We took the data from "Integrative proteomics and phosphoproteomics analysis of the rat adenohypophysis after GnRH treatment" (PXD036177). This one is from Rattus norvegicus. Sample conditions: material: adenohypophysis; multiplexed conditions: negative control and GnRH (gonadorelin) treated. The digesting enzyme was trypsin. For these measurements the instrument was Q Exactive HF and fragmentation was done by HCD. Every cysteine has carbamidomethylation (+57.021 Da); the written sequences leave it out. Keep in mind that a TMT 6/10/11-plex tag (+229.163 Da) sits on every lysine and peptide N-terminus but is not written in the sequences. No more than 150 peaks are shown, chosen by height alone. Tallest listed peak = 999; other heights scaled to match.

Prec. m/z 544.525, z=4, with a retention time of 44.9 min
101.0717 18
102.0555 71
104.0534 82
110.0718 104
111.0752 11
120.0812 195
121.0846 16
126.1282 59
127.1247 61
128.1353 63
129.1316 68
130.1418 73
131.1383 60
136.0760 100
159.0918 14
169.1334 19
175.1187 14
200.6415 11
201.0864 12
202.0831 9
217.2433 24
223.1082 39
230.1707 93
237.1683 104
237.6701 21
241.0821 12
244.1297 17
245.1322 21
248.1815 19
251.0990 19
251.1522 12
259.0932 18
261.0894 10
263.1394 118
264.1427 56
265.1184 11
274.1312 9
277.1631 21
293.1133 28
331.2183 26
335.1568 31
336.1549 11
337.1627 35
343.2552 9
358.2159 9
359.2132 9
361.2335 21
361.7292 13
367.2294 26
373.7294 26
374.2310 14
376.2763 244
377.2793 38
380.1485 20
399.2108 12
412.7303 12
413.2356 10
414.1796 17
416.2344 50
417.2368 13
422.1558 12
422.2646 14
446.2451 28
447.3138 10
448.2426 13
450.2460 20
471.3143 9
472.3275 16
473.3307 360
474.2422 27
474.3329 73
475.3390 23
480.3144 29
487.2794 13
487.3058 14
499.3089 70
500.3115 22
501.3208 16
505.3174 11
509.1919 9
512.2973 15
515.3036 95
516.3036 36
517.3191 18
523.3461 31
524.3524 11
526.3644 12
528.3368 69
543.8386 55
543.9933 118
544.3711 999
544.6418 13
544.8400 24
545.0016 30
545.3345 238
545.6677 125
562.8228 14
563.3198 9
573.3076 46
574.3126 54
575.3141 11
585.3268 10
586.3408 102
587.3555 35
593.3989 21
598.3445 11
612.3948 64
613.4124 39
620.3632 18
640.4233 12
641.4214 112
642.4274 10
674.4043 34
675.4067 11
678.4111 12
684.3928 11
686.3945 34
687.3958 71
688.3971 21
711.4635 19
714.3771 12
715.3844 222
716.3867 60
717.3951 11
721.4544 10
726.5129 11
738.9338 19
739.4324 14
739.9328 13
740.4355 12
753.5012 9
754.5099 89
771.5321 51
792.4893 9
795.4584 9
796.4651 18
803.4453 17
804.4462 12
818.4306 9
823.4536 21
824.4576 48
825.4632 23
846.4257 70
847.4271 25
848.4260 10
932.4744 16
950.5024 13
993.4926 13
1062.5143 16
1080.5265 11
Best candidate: GEVAEMFSYEESNPK (99%)
Mods: only the fixed ones | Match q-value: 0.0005 | Order not fixed by the main ion series: G1-E2, Y9-E10, S12-N13
Annotation: 376.2763 y1, 473.3307 y2, 237.1683 y2++, 674.4043 y4, 803.4453 y5, 416.2344 b2, 515.3036 b3, 586.3408 b4, 715.3844 b5, 846.4257 b6, 993.4926 b7, 1080.5265 b8, 1062.5143 b8-H2O, 487.3058 a3, 818.4306 a6, 201.0864 int(AE), 202.0831 int(SN), 241.0821 int(EE-H2O), 259.0932 int(EE), 261.0894 int(EM), 265.1184 int(YE-CO), 293.1133 int(YE), 380.1485 int(SYE), 422.1558 int(YEE), 509.1919 int(SYEE), 102.0555 immonium E, 104.0534 immonium M, 120.0812 immonium F, 136.0760 immonium Y, 230.1707 cleaved tag, 126.1282 reporter ion, 127.1247 reporter ion, 128.1353 reporter ion, 129.1316 reporter ion, 130.1418 reporter ion, 131.1383 reporter ion, 121.0846 immonium F M+1, 237.6701 y2++ M+1, 377.2793 y1 M+1, 417.2368 b2 M+1, 474.3329 y2 M+1, 475.3390 y2 M+2, 516.3036 b3 M+1, 675.4067 y4 M+1, 716.3867 b5 M+1, 717.3951 b5 M+2, 804.4462 y5 M+1, 847.4271 b6 M+1, 848.4260 b6 M+2